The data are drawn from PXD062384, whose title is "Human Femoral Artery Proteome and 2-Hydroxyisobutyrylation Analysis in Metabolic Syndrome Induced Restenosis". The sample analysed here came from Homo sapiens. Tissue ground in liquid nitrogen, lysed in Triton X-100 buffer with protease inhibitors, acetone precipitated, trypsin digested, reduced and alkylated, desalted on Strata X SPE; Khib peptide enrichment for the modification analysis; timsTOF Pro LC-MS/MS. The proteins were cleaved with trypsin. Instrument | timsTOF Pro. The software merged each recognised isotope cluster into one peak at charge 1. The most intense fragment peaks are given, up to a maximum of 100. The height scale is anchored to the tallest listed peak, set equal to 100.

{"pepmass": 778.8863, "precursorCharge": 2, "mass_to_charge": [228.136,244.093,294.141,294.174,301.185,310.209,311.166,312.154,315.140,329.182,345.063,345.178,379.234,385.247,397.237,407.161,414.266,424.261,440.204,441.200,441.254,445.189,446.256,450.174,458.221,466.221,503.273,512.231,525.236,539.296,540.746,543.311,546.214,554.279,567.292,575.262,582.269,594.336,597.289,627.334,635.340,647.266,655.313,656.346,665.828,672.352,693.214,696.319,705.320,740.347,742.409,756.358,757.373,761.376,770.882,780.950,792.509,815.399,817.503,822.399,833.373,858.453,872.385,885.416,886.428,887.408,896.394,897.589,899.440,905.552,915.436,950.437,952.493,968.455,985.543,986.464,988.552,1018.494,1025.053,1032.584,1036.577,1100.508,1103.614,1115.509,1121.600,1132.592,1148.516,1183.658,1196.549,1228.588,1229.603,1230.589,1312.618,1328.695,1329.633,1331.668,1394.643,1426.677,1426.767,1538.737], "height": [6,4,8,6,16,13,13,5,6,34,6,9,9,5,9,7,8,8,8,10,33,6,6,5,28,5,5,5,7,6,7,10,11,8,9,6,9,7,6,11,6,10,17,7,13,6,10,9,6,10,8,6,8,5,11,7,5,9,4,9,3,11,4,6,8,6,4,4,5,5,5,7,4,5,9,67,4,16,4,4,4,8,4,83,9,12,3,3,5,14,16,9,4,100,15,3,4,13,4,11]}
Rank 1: LNTLETEEWFFK
P(correct): 0.99
Other contenders: -
Modified residues: none | Chemical formula: C74H105N15O22 | Calculated mass: 1555.7559 Da | Mass error: +1.4 ppm | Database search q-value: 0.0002 | Species: Homo sapiens | Neutral mass: 1555.758 Da | Residues whose order the peaks leave open: L1-N2, F10-K12
Ions assigned:
mz,ion
441.254,y3
627.334,y4
756.358,y5
885.416,y6
986.464,y7
1115.509,y8
1228.588,y9
1329.633,y10
228.136,b2
329.182,b3
672.352,b6
968.455,y7-H2O
1312.618,y10-NH3
1426.677,y11-NH3
311.166,b3-H2O
312.154,b3-NH3
424.261,b4-H2O
554.279,b5-NH3
301.185,a3